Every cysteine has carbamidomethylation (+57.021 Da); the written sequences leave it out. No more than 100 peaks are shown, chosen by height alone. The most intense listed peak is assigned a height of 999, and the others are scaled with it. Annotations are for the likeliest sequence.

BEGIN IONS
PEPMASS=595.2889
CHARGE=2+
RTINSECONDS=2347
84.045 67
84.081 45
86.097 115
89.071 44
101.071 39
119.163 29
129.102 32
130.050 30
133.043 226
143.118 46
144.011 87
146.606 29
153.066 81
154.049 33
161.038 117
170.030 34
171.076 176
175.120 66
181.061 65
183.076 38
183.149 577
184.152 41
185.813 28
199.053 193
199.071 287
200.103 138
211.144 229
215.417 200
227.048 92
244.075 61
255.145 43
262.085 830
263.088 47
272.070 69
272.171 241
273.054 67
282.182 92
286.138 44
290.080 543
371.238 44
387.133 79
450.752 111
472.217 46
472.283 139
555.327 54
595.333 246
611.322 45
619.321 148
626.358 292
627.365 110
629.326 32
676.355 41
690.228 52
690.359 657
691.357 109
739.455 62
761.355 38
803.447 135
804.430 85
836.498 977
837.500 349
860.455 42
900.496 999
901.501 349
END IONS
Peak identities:
84.05 immonium E-H2O
86.10 immonium L/I
133.04 a1
175.12 y1
183.15 PI-CO internal
184.15 PI-CO internal 13C
211.14 PI internal
255.15 y2-NH3
262.09 a2
263.09 a2 13C
272.07 b2-H2O
272.17 y2
282.18 PIA internal
290.08 b2
371.24 y3
387.13 b3
450.75 y8++
472.28 y4
555.33 y5-CH4SO
619.32 y5
626.36 y6-CH4SO
627.37 y6-CH4SO 13C
690.36 y6
691.36 y6 13C
803.45 y7
836.50 y8-CH4SO
837.50 y8-CH4SO 13C
900.50 y8
901.50 y8 13C
Best hit: CEPIAM(ox)TVPR (0.99)
Modifications: oxidation on M6
Formula: C49H84N14O16S2
Share of listed intensity explained: 74%
Bond coverage: 8 of 9
Protein: Coronin-1A (CORO1A, P31146)
Neutral mass: 1188.563 Da

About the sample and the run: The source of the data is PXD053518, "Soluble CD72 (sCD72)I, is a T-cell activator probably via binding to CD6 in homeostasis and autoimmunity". Species: Homo sapiens. Activated CD4+ T cells incubated with V5-tagged sCD72, BS3 cross-linked, lysed, anti-V5 magnetic bead immunoprecipitation, peptide elution, SDS-PAGE silver stain, in-gel trypsin digestion, LC-MS/MS on Q Exactive, Proteome Discoverer. Sample details: material: activated CD4+ T cells; clinical group: healthy; extract: anti-V5 immunoprecipitation, in-gel tryptic digest. Proteins were subjected to digestion with trypsin. Acquired on Q Exactive HF with HCD.